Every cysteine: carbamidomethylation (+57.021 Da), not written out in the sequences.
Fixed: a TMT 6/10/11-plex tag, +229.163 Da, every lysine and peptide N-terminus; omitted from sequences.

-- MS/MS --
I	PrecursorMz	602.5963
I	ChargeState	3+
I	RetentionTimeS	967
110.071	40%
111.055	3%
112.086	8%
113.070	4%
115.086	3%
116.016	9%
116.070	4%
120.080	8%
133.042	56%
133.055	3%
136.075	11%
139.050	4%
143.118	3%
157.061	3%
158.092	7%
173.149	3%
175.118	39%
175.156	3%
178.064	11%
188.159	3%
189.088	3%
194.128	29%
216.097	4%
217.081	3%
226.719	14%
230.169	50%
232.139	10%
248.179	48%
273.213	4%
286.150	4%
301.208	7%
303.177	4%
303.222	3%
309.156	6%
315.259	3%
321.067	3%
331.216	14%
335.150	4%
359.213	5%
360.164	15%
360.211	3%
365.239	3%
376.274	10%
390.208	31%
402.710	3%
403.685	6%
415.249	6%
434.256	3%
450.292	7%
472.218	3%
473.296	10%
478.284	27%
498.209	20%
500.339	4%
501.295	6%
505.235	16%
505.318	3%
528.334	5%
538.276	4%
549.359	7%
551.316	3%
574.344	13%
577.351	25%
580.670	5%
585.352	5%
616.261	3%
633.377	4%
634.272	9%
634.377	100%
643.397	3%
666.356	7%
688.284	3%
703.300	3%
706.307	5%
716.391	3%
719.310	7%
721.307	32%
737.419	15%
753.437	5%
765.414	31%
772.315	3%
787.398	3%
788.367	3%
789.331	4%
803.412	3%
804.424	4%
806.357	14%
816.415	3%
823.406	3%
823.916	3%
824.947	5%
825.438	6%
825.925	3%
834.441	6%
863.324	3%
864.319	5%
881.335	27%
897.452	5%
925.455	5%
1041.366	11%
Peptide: TFVGMCCSEDSQR - confident
Mods: only the fixed ones | Calculated mass: 1804.7745 Da | Share of listed intensity explained: 55% | Bonds covered: 12 of 12 | Precursor neutral mass: 1804.767 Da | Order taken from the database: none
Fragment assignments: 175.12 [y1], 303.18 [y2], 390.21 [y3], 505.24 [y4], 634.27 [y5], 721.31 [y6], 881.34 [y7], 1041.37 [y8], 331.22 [b1], 478.28 [b2], 577.35 [b3], 634.38 [b4], 765.41 [b5], 925.46 [b6], 158.09 [y1-17], 286.15 [y2-17], 616.26 [y5-18], 703.30 [y6-18], 863.32 [y7-18], 864.32 [y7-17], 303.22 [a1], 450.29 [a2], 549.36 [a3], 737.42 [a5], 897.45 [a6], 189.09 [internal SE-28], 216.10 [internal SQ], 217.08 [internal SE], 321.07 [internal CC], 112.09 [immonium R-17], 120.08 [immonium F], 133.04 [immonium C(cam)], 230.17 [cleaved tag]

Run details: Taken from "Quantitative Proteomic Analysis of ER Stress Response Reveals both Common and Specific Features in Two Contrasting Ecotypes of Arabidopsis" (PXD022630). The material is from Arabidopsis thaliana. The sample: material: whole seedlings. The digesting enzyme was trypsin. Fragmentation by HCD; spectra measured on Q Exactive.